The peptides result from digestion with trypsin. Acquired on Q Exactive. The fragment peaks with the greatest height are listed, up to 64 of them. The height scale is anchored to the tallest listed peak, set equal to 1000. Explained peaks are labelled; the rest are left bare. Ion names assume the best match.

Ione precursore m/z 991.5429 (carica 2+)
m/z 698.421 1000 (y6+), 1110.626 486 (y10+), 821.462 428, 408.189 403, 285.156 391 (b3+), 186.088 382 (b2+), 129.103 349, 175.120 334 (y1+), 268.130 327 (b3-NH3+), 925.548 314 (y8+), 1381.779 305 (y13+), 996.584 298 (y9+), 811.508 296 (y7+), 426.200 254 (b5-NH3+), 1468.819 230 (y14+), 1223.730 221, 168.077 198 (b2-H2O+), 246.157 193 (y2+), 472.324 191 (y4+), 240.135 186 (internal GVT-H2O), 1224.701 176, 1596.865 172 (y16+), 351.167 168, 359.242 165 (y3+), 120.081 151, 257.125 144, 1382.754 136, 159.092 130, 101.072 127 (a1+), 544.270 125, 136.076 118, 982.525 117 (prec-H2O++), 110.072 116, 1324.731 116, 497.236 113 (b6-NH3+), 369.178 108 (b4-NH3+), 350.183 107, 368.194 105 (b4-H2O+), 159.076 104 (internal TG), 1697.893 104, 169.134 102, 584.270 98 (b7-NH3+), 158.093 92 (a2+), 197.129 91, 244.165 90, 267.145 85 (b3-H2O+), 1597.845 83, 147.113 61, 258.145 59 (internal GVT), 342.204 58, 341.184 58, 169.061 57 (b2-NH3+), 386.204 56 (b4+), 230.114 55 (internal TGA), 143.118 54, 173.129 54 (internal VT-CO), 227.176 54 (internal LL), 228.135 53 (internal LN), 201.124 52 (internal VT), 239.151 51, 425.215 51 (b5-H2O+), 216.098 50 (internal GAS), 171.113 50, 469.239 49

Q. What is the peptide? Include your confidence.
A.
  QGVTGASGTLNANLPELLAR [fairly high, 90%]

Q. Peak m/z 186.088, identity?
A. m/z 186.088: b2+, the first 2 residues (QG), charge 1+.

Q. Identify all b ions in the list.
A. b2, b3 and b4.

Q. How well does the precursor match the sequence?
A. The error is +6.0 ppm, given a calculated m/z of 991.5369.